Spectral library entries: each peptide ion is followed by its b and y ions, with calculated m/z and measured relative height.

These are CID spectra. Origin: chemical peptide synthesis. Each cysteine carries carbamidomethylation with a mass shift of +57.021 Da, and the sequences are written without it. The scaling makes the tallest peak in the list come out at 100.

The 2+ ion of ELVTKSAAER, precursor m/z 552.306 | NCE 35
mass=175.119, height=9 <y1>
mass=243.134, height=22 <b2>
mass=331.185, height=6 <y6++>
mass=342.202, height=6 <b3>
mass=375.199, height=9 <y3>
mass=381.709, height=22 <y7++>
mass=431.243, height=62 <y8++>
mass=443.250, height=6 <b4>
mass=446.236, height=22 <y4>
mass=487.785, height=41 <y9++>
mass=533.268, height=100 <y5>
mass=658.377, height=3 <b6>
mass=661.363, height=47 <y6>
mass=762.410, height=91 <y7>
mass=861.479, height=25 <y8>
mass=929.494, height=6 <b9>

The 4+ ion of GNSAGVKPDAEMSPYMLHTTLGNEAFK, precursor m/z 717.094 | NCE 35
mass=294.181, height=1 <y2>
mass=330.141, height=1 <b4>
mass=486.231, height=1 <b6>
mass=490.756, height=1 <y9++>
mass=513.746, height=2 <b11++>
mass=541.273, height=31 <y14+++>
mass=559.285, height=3 <y10++>
mass=570.284, height=15 <y15+++>
mass=579.266, height=7 <b12++>
mass=608.304, height=2 <y5>
mass=613.964, height=8 <y16+++>
mass=614.326, height=18 <b7>
mass=615.828, height=2 <y11++>
mass=622.782, height=6 <b13++>
mass=656.978, height=2 <y17+++>
mass=665.325, height=18 <y6>
mass=671.309, height=2 <b14++>
mass=680.657, height=2 <y18+++>
mass=681.348, height=2 <y12++>
mass=696.656, height=1 <b20+++>
mass=751.350, height=5 <y20+++>
mass=752.840, height=1 <b15++>
mass=762.879, height=2 <y13++>
mass=778.409, height=2 <y7>
mass=811.406, height=87 <y14++>
mass=827.071, height=8 <y22+++>
mass=846.079, height=100 <y23+++>
mass=854.922, height=50 <y15++>
mass=874.903, height=1 <b17++>
mass=879.457, height=1 <y8>
mass=898.768, height=30 <y25+++>
mass=920.442, height=23 <y16++>
mass=980.505, height=1 <y9>
mass=984.963, height=3 <y17++>
mass=1020.482, height=2 <y18++>
mass=1026.485, height=4 <b11>
mass=1117.564, height=2 <y10>
mass=1126.522, height=2 <y20++>
mass=1157.526, height=2 <b12>
mass=1244.558, height=2 <b13>

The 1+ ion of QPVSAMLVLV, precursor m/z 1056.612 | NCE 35
mass=325.187, height=1 <b3>
mass=483.256, height=3 <b5>
mass=614.297, height=5 <b6>
mass=727.381, height=21 <b7>
mass=732.432, height=1 <y7>
mass=826.449, height=95 <b8>
mass=831.501, height=1 <y8>
mass=939.533, height=100 <b9>